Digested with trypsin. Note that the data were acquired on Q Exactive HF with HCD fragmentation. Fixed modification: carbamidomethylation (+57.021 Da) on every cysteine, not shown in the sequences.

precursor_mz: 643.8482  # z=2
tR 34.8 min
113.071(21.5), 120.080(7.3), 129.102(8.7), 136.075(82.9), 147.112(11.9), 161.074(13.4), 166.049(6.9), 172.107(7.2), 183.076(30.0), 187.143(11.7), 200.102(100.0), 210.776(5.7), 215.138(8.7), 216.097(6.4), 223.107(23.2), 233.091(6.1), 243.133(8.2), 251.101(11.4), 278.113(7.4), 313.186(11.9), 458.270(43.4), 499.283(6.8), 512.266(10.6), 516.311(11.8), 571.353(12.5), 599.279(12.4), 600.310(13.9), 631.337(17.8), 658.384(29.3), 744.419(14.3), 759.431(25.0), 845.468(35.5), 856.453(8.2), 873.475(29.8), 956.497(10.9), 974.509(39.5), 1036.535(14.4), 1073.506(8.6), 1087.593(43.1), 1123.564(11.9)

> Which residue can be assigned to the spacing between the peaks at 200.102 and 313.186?
Gap 113.084: leucine or isoleucine (L/I), residue mass 113.084.

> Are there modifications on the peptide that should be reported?
No modification to report.

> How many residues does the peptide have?
It contains 11 residues.

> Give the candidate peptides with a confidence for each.
1. AQIETLDQQLK	near certain

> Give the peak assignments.
129.10 → y1-H2O
147.11 → y1
172.11 → a2
183.08 → b2-NH3
187.14 → TL-CO internal
200.10 → b2
215.14 → TL internal
243.13 → IE internal
313.19 → b3
499.28 → y4-NH3
516.31 → y4
631.34 → y5
744.42 → y6
845.47 → y7
956.50 → y8-H2O
974.51 → y8
1087.59 → y9
1123.56 → b10-NH3

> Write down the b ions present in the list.
b2 and b3.